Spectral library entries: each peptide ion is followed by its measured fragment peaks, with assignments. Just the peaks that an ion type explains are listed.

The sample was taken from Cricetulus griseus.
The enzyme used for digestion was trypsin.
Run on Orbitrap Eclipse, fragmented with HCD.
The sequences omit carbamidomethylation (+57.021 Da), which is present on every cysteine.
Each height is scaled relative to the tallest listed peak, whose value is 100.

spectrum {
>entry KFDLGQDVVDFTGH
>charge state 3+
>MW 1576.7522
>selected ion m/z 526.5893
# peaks
(156.076,54) <y1>
(213.098,29) <y2>
(281.155,13) <b5^2>
(314.146,27) <y3>
(345.188,13) <b6^2>
(373.191,12) <b3-H2O>
(461.213,14) <y4>
(504.284,19) <b4>
(561.306,14) <b5>
(576.240,57) <y5>
(675.307,60) <y6>
(804.390,100) <b7>
(903.472,12) <b8>
}
Confidence: 99%